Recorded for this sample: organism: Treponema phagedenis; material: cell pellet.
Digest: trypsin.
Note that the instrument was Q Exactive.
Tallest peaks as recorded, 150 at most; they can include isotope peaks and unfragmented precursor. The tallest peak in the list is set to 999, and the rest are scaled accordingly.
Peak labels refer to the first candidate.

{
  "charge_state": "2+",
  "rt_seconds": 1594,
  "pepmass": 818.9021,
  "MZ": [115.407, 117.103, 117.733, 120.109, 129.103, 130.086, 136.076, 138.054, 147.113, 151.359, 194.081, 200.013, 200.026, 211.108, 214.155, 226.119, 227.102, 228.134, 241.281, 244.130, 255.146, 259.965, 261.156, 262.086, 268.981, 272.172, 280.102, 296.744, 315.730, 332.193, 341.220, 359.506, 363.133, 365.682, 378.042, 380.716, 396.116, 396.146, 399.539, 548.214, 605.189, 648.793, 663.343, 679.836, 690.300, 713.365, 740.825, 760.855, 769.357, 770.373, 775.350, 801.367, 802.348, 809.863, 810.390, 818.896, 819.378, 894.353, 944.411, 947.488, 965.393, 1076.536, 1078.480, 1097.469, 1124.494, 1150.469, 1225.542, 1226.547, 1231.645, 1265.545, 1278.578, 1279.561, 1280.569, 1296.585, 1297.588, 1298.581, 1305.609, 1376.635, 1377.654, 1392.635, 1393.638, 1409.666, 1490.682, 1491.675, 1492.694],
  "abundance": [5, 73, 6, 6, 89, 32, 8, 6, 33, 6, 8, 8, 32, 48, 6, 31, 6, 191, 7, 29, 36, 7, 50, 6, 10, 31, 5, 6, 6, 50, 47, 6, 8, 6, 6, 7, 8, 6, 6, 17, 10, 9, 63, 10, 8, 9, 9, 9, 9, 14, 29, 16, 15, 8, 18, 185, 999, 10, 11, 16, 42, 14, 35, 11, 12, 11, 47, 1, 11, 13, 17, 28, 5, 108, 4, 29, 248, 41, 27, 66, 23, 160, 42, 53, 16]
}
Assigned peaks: 129.103 y1-H2O, 130.086 y1-NH3, 136.076 immonium Y, 147.113 y1, 211.108 b2-NH3, 228.134 b2, 244.130 y2-NH3, 261.156 y2, 332.193 y3, 341.220 b3, 648.793 y11++, 690.300 y6, 760.855 y13-NH3++, 769.357 y13++, 810.390 prec-NH3++, 818.896 prec++, 944.411 y8-NH3, 947.488 b8, 1076.536 b9, 1124.494 y9, 1225.542 y10, 1226.547 y10 isotope, 1278.578 y11-H2O, 1279.561 y11-NH3, 1280.569 y11-NH3 isotope, 1296.585 y11, 1297.588 y11 isotope, 1305.609 b11, 1376.635 b12, 1392.635 y12-NH3, 1393.638 y12-NH3 isotope, 1409.666 y12, 1490.682 b13, 1491.675 b13 isotope
Putative peptide: VQIATYRDENDANK
Probability correct: 99%
Not ruled out: -
Modifications: none
Chemical formula: C68H109N21O26
Precursor mass error: +2.7 ppm
Backbone bonds with an ion: 10 of 13
Observed mass: 1635.790 Da
Order not fixed by the main ion series: Y6-D8, N10-D11